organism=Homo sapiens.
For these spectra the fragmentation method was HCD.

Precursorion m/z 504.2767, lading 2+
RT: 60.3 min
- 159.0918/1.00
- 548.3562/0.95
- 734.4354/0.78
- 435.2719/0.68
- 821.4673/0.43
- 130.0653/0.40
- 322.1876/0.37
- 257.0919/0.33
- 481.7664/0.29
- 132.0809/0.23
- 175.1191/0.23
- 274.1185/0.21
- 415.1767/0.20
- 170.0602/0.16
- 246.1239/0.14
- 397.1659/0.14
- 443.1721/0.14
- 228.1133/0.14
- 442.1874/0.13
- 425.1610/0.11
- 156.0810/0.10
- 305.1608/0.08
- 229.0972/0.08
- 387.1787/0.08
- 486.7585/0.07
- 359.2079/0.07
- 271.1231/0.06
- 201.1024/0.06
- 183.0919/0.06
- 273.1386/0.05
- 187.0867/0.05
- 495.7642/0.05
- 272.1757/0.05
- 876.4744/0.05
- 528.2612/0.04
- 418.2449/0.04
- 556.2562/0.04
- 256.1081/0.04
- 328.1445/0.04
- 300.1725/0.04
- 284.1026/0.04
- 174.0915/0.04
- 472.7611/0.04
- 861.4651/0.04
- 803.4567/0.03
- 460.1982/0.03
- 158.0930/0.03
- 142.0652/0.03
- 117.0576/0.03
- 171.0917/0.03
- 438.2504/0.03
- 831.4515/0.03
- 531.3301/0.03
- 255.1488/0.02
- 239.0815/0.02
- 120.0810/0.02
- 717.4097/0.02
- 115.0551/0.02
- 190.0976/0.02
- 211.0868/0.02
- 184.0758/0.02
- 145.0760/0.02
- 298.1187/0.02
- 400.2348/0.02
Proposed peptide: WSWLLFR - confident, 99%
Formula: C52H70N12O9; Monoisotopic mass: 1006.5389 Da; Precursor mass error: -0.0 ppm; Bond coverage: 6 of 6; From protein: Diphthine methyltransferase (DPH7, Q9BTV6); Location: 340-346; Protein's organism: Homo sapiens
Fragment ions:
mz,ion
159.0918,W immonium
548.3562,y4
734.4354,y5
435.2719,y3
821.4673,y6
322.1876,y2
175.1191,y1
274.1185,b2
246.1239,a2
442.1874,b3-H2O
305.1608,y2-NH3
359.2079,y5-NH3 2+
495.7642,p-NH3 2+
272.1757,int(WL-CO)
418.2449,y3-NH3
256.1081,b2-H2O
300.1725,int(WL)
803.4567,y6-H2O
460.1982,b3
158.0930,y1-NH3
531.3301,y4-NH3
120.0810,F immonium
717.4097,y5-NH3